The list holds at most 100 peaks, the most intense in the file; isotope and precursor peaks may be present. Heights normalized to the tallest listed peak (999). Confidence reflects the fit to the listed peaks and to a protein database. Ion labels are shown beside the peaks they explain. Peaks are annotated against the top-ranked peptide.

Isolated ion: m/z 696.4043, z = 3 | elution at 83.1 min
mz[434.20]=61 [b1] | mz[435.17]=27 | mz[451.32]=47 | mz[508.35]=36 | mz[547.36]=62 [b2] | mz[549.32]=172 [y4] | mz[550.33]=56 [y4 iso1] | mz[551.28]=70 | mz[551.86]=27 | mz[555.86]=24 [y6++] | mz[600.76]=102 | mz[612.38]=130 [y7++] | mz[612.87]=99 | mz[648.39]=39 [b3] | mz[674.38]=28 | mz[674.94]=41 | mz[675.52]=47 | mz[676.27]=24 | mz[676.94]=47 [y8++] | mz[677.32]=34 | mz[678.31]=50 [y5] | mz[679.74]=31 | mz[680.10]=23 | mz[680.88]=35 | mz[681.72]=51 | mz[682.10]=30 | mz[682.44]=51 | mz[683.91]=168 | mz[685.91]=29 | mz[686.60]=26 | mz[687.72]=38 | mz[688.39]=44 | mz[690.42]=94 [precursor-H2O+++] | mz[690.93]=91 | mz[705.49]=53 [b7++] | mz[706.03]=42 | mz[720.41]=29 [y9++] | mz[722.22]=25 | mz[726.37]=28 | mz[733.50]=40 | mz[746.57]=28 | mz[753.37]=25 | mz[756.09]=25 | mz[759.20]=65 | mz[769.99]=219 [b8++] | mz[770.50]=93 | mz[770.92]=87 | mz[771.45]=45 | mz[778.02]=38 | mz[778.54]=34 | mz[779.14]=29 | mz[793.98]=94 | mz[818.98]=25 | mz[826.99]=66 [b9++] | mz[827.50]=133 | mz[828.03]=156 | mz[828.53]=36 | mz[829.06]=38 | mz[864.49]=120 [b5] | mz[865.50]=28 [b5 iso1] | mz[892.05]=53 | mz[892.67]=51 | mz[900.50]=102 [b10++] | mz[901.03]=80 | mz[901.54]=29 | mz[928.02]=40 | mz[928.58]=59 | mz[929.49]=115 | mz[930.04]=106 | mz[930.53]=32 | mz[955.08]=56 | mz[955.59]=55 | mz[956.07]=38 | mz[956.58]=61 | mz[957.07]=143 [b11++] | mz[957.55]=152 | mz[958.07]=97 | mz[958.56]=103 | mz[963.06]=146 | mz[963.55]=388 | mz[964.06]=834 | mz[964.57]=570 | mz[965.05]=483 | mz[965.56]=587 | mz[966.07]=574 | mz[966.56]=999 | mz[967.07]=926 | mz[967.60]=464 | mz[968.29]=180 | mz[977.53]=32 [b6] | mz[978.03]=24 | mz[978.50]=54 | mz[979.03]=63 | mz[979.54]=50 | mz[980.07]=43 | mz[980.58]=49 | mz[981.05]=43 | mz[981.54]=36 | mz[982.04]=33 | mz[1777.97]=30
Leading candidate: (+304.21)-ELTSELK(+304.21)ENFIR
Reliability: 90%
Mods: a TMTpro tag on the N-terminus and a TMTpro tag on K7; Mass error: -0.4 ppm; Matched intensity: 13%; Bond coverage: 11 of 11; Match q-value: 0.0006; Order not shown by the fragments: none

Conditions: Sample organism: Macaca mulatta. Sample details: run type: fraction series; material: seminal fluid; mixed conditions: pre-THC, moderate THC, heavy THC and post-discontinuation samples plus pooled reference. Cleaved with trypsin. Spectrometer: Orbitrap Fusion. Low-resolution MS/MS; allow 0.5 m/z on fragment masses.